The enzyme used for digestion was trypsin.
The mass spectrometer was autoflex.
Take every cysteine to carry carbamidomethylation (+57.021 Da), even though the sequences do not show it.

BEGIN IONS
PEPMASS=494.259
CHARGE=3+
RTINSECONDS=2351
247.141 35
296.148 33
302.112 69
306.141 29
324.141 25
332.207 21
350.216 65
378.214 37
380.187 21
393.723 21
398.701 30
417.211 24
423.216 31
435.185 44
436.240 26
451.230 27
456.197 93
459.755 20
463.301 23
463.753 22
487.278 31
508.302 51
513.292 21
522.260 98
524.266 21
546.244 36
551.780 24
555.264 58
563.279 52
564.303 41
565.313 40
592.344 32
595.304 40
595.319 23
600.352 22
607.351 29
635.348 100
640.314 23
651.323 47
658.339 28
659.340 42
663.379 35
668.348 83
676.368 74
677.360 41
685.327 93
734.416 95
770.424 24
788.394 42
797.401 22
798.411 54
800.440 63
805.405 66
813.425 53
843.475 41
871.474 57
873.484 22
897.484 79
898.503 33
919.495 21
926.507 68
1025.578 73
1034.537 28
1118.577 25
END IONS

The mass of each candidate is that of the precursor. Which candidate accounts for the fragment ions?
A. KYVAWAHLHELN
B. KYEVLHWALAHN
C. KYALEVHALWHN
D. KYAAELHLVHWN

Answer: D, KYAAELHLVHWN. For the b and y ions, the match counts are 2 for A, 2 for B, 6 for C and 15 for D.

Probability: 99%
What each peak is:
ion	m/z
y3	456.197
y5	668.348
b6	676.368
b9	1025.578
y2-NH3	302.112
b8	926.507
y6	805.405
internal HLV	350.216
y4	555.264
b7	813.425
b5	563.279
y5-NH3	651.323
internal YAAE	435.185
b6-NH3	659.340
y6-NH3	788.394
y10^2	595.304
b5-NH3	546.244
internal HLVH	487.278
b7-NH3^2	398.701
internal YAA	306.141
y7-NH3^2	451.230
y9	1118.577
b4-NH3	417.211
internal LHLV	463.301
b8^2	463.753
b9^2	513.292
y8^2	524.266
y7^2	459.755